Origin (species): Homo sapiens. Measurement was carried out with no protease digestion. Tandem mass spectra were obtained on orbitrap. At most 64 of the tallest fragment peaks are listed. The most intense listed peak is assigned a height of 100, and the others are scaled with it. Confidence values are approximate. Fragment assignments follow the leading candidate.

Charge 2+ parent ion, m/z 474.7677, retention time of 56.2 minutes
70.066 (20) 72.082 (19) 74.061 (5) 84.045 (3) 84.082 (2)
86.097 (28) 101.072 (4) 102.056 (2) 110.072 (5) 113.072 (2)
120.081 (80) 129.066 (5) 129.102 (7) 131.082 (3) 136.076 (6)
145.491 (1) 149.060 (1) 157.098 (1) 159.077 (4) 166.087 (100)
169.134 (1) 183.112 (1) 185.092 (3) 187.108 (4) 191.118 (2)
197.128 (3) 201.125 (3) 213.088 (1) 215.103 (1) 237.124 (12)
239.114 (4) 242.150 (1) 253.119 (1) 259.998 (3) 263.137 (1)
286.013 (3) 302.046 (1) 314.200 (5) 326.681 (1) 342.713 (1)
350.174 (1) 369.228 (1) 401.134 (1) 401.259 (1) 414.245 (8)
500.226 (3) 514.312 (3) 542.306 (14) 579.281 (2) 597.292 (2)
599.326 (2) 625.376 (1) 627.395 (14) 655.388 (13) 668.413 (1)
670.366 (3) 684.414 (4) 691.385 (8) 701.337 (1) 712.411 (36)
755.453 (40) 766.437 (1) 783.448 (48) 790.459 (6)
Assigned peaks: y1 166.087, y2 237.124, y6 691.385, y7 790.459, b2 159.077, b4 414.245, b5 542.306, b6 655.388, b7 712.411, b8 783.448, a2 131.082, a5 514.312, a6 627.395, a7 684.414, a8 755.453, int. GA 129.066, int. TV-18 183.112, int. TV 201.125, int. QI 242.150, imm. V 72.082, imm. T 74.061, imm. Q-17 84.045, imm. L/I 86.097, imm. Q 101.072, imm. F 120.081
Top candidate: GTVRQIGAF (99%)
PTMs: none
Error: +2.1 ppm
Matched intensity: 81%
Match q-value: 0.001
Source protein: Liprin-beta-1 (PPFIBP1, Q86W92)
Residues: 967-975
Organism: Homo sapiens
Precursor neutral mass: 947.521 Da
Stretches of unproven order: G1-T2